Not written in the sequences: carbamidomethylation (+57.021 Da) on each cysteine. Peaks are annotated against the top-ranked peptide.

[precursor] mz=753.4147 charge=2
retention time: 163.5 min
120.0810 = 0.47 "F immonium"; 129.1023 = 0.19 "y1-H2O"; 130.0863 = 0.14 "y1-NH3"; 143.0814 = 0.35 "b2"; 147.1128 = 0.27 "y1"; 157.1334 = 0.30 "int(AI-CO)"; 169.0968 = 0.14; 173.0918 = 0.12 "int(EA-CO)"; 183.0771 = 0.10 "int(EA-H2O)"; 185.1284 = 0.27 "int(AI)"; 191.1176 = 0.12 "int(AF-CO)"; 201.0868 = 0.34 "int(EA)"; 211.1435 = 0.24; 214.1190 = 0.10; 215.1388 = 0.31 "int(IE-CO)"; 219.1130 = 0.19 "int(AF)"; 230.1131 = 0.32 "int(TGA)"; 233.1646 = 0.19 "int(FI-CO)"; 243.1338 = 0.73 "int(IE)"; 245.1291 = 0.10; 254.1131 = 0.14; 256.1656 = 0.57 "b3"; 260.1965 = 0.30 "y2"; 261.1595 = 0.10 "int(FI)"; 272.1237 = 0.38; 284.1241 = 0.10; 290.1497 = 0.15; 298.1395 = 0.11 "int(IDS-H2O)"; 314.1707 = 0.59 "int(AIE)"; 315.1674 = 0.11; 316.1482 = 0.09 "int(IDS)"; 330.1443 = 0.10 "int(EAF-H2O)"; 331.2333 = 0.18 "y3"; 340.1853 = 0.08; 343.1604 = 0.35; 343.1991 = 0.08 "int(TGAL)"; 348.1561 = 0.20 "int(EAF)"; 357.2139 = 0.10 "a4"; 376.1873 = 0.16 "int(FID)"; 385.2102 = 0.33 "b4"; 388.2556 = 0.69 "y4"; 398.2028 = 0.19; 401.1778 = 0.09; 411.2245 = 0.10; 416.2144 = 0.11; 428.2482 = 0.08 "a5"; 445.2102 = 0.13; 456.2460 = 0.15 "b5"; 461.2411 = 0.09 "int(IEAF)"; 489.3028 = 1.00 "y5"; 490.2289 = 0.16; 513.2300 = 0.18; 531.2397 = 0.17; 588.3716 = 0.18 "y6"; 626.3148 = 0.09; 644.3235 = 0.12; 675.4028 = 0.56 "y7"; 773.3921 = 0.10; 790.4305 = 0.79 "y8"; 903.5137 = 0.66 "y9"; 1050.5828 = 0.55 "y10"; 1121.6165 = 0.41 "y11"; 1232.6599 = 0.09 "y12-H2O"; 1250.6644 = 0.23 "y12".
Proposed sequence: AAIEAFIDSVTGALK
Estimated probability: 0.99
PTMs: none | Error: +0.8 ppm | Share of listed intensity explained: 79% | Backbone bonds with an ion: 13 of 14 | Source protein: DNA-binding protein HU-alpha (HU-2) (hupA, B4EYT5) | Residues: 23-37 | Species: Proteus mirabilis | Precursor neutral mass: 1504.815 Da | Stretches of unproven order: none

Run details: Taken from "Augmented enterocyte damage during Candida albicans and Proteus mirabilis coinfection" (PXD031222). Species listed for the study: Candida albicans and Proteus mirabilis HI4320. Sample details: strain: HI4320; medium: KBM cell culture medium; treatment: none (unconditioned medium); time: 5 h. Protein cleavage by trypsin. These spectra were measured on Q Exactive HF.